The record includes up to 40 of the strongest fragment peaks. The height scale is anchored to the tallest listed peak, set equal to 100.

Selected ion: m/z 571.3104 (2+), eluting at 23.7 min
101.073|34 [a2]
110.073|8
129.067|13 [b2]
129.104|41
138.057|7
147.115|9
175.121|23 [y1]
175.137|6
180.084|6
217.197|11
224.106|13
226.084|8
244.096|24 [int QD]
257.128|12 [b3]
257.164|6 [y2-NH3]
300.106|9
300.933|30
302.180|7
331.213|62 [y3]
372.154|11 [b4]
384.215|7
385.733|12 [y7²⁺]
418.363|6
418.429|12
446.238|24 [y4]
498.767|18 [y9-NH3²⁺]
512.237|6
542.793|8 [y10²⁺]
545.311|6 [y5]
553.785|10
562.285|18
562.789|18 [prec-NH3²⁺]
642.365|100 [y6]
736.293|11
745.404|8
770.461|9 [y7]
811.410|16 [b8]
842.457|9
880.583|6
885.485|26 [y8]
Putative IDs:
1. GAQDKPVN[+0.9840]GVR - 0.99
Molecular formula: C47H80N16O17
Theoretical neutral mass: 1140.5887 Da
Mass error: +15.3 ppm
Matched intensity: 63%
Bonds covered: 9 of 10
Protein: Peptidyl-prolyl cis-trans isomerase (RAK27_00035, A0AAW9JKY5)
Species: Carnobacterium maltaromaticum

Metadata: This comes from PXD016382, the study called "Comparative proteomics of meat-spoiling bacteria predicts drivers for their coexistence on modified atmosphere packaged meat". The sample: material: bacterial cells; medium: meat simulation medium; time: exponential growth phase. The sample was digested using trypsin. Instrument used: Q Exactive HF-X. Fragmentation used: HCD.